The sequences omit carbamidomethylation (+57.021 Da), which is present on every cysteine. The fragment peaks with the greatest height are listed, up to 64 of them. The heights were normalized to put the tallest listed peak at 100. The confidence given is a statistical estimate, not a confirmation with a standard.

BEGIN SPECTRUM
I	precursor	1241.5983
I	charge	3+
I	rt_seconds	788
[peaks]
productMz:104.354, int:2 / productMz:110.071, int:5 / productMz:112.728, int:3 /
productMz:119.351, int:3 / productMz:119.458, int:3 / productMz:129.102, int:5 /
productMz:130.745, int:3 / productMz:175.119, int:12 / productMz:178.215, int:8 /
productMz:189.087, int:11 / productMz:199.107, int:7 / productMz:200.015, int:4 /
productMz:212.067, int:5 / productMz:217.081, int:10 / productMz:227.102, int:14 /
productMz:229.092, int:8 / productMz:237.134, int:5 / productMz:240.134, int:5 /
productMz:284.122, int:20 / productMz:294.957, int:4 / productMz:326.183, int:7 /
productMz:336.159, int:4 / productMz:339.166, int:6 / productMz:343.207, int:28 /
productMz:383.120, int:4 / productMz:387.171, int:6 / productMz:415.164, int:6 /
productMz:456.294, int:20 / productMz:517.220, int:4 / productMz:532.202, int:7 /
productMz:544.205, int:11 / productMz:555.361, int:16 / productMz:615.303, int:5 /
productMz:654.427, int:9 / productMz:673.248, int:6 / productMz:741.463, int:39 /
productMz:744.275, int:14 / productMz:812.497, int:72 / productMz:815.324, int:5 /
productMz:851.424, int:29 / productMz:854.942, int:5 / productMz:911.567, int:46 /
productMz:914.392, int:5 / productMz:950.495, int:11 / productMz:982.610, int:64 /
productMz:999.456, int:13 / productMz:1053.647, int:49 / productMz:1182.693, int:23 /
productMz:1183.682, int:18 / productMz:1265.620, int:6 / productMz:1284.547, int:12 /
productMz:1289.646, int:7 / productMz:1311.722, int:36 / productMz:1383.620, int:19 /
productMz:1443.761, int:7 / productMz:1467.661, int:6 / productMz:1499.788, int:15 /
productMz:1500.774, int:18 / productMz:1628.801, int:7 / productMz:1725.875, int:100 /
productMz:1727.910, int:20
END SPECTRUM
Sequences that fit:
  SENNSSNSDIVHVEKEEVPEGMEEAAVASVVLPAR	0.99
Calculated mass: 3721.7741 Da | Precursor mass error: -0.3 ppm | Share of listed intensity explained: 76% | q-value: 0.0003 | Neutral mass: 3721.773 Da | Stretches of unproven order: S1-E2, N3-S5, S6-H12, E14-V18, G21-M22, P33-A34
Interpreted peaks:
| m/z | ion |
|---|---|
| 175.119 | y1 |
| 343.207 | y3 |
| 456.294 | y4 |
| 555.361 | y5 |
| 654.427 | y6 |
| 741.463 | y7 |
| 812.497 | y8 |
| 911.567 | y9 |
| 982.610 | y10 |
| 1053.647 | y11 |
| 1182.693 | y12 |
| 1311.722 | y13 |
| 1499.788 | y15 |
| 1628.801 | y16 |
| 1725.875 | y17 |
| 217.081 | b2 |
| 532.202 | b5 |
| 1284.547 | b12 |
| 1383.620 | b13 |
| 999.456 | b18 2+ |
| 326.183 | y3-NH3 |
| 854.942 | y17-NH3 2+ |
| 189.087 | a2 |
| 199.107 | internal-PE-CO |
| 227.102 | internal-PE |
| 229.092 | internal-NN |
| 237.134 | internal-VH |
| 284.122 | internal-PEG |
| 415.164 | internal-PEGM |
| 544.205 | internal-PEGME |
| 673.248 | internal-PEGMEE |
| 110.071 | imm(H) |

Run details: The protease used was trypsin. For these measurements the instrument was Orbitrap Fusion Lumos.